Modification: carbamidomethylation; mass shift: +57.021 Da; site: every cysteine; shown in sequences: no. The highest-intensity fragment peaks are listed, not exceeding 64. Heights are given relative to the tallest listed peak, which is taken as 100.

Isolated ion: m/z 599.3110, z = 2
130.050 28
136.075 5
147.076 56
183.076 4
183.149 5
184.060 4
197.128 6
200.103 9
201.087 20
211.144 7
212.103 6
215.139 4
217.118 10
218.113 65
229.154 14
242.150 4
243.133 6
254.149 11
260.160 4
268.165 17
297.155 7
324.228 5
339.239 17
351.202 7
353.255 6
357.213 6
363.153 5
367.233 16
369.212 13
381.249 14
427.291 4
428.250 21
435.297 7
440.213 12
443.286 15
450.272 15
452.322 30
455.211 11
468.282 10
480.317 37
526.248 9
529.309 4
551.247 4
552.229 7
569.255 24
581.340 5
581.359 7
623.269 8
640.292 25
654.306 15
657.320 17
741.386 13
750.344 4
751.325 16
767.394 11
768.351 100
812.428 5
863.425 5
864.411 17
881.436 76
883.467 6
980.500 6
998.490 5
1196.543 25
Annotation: 130.05 [y1-NH3], 147.08 [y1], 200.10 [y2-H2O], 201.09 [y2-NH3], 212.10 [b2], 215.14 [int. LE-CO], 218.11 [y2], 242.15 [int. QL], 243.13 [int. LE], 440.21 [b4], 455.21 [int. PDLE], 526.25 [int. PDLEA], 551.25 [b5-H2O], 552.23 [b5-NH3], 569.26 [b5], 623.27 [b6-NH3], 640.29 [b6], 654.31 [int. PDLEAQ], 750.34 [b7-H2O], 751.33 [b7-NH3], 768.35 [b7], 863.43 [b8-H2O], 864.41 [b8-NH3], 881.44 [b8], 980.50 [b9]
Likeliest peptide: NPDLEAQLVAQ
Confidence in the match: 0.99
Calculated monoisotopic mass: 1196.6037 Da
Bonds covered: 8 of 10
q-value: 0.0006
From protein: Small ribosomal subunit protein uS3 (rpsC, A0A2I1I1Q6)
Protein's organism: Schaalia odontolytica
Neutral mass: 1196.607 Da
Cleavage: one end was not made by the enzyme
Stretches of unproven order: N1-P2, D3-L4

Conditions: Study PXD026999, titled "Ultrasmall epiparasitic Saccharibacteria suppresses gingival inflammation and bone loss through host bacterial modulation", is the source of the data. Sample source (organism): Schaalia odontolytica. Sample details: material: cell wall; medium: brain heart infusion (BHI) broth; time: 24 h growth; extract: mutanolysin-released cell wall proteins. Protein cleavage by trypsin. Instrument: Orbitrap Fusion.